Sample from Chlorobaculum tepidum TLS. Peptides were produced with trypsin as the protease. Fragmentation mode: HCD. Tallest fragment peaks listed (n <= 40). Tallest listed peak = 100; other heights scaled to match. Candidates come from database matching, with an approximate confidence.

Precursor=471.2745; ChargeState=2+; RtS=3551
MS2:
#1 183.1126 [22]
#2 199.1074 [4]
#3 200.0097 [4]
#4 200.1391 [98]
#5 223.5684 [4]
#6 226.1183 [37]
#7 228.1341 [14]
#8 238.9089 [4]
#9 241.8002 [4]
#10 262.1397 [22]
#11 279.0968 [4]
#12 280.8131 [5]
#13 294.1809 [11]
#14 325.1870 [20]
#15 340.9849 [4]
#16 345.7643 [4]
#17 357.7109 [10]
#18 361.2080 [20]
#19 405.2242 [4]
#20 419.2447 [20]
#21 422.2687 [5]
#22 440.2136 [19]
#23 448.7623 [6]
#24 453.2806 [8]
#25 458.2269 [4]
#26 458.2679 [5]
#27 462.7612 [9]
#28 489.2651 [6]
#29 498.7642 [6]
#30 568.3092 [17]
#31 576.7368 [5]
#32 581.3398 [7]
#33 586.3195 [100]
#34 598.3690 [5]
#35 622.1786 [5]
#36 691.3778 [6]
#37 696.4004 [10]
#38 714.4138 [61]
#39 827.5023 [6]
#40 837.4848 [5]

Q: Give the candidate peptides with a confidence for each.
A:
  NIKPQVDK (prob. 99%)

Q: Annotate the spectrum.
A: {"262.1397": "y2 +DK", "361.2080": "y3 +V", "489.2651": "y4 +Q", "586.3195": "y5 +P", "714.4138": "y6 +K", "357.7109": "y6^2", "827.5023": "y7 +I", "228.1341": "b2 +NI", "453.2806": "b4 +KP", "581.3398": "b5 +Q", "568.3092": "y5-H2O", "696.4004": "y6-H2O", "200.1391": "a2", "462.7612": "precursor-NH3^2", "226.1183": "internal PQ", "325.1870": "internal PQV", "440.2136": "internal PQVD"}